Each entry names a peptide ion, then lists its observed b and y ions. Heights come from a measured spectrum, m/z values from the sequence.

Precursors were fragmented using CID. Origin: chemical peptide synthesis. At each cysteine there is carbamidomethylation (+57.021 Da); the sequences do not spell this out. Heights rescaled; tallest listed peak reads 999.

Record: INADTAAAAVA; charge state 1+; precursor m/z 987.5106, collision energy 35
586.283 = 10 <b6>
657.320 = 20 <b7>
728.357 = 70 <b8>
799.394 = 330 <b9>
898.463 = 999 <b10>

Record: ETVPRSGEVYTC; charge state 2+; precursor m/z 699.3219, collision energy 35
280.096 = 540 <y2>
330.166 = 54 <b3>
364.190 = 27 <b7²⁺>
443.159 = 621 <y3>
486.216 = 54 <y8²⁺>
534.743 = 648 <y9²⁺>
542.228 = 162 <y4>
559.777 = 54 <b10²⁺>
583.320 = 108 <b5>
584.277 = 243 <y10²⁺>
610.301 = 378 <b11²⁺>
634.801 = 432 <y11²⁺>
670.352 = 135 <b6>
671.271 = 216 <y5>
728.292 = 81 <y6>
815.324 = 135 <y7>
856.416 = 243 <b8>
955.484 = 864 <b9>
971.425 = 108 <y8>
1068.478 = 972 <y9>
1118.548 = 999 <b10>
1167.546 = 27 <y10>
1219.595 = 513 <b11>

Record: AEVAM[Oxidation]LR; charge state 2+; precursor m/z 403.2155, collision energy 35
175.119 = 40 <y1>
201.087 = 529 <b2>
288.203 = 40 <y2>
300.155 = 210 <b3>
303.176 = 310 <y5²⁺>
367.697 = 40 <y6²⁺>
371.193 = 90 <b4>
435.238 = 80 <y3>
506.276 = 529 <y4>
518.228 = 20 <b5>
605.344 = 999 <y5>
631.312 = 30 <b6>

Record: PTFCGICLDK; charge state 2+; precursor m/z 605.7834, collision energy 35
199.108 = 110 <b2>
262.140 = 70 <y2>
346.176 = 30 <b3>
375.224 = 70 <y3>
433.199 = 40 <y7²⁺>
506.207 = 90 <b4>
506.733 = 160 <y8²⁺>
535.254 = 330 <y4>
557.257 = 50 <y9²⁺>
563.228 = 20 <b5>
648.339 = 120 <y5>
676.312 = 150 <b6>
705.360 = 450 <y6>
836.343 = 50 <b7>
865.391 = 490 <y7>
949.427 = 70 <b8>
1012.459 = 999 <y8>
1064.454 = 220 <b9>
1113.507 = 330 <y9>